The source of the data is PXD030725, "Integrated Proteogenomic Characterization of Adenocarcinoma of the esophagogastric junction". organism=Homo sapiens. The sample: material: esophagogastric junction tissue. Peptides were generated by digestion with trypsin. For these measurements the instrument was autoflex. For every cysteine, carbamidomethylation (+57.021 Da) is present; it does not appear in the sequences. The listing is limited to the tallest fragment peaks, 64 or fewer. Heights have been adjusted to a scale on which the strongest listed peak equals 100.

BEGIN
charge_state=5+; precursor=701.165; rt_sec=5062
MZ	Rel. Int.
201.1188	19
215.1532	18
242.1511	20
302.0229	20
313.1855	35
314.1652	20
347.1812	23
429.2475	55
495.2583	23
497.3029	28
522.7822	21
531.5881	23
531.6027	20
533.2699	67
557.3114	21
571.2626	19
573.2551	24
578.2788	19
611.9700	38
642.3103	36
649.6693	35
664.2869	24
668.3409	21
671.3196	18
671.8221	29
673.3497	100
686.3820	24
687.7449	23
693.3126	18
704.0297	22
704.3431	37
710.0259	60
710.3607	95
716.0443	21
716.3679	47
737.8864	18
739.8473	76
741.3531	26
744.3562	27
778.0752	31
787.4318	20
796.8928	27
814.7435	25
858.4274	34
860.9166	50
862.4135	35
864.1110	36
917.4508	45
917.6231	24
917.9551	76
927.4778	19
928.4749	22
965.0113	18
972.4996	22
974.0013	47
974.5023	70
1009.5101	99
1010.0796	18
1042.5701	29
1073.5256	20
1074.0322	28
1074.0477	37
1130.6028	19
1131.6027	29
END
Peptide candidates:
1. MALIQLGSVEEAIQALIELHNHDLGENHHLR as its M+1 isotope (0.60)
2. MALIQLGSVEEAIQ[Deamidated]ALIELHNHDLGENHHLR (0.25)
Deamidation and a 13C precursor both add about 1 Da.
Neutral mass: 3500.789 Da (M+1 peak)
Assigned peaks (first sequence): y7 at 862.4135, y11^2 at 671.3196, y12^2 at 739.8473, y14^2 at 860.9166, y15^2 at 917.4508, y15^3 at 611.9700, y16^2 at 974.0013, y16^3 at 649.6693, y17^2 at 1009.5101, y17^3 at 673.3497, y18^3 at 716.0443, b4 at 429.2475, b5 at 557.3114, b10 at 1042.5701, y9-NH3 at 1073.5256, y16-H2O^2 at 965.0113, internal AIQ at 313.1855, y11^2 iso1 at 671.8221, y15^2 iso1 at 917.9551, y16^2 iso1 at 974.5023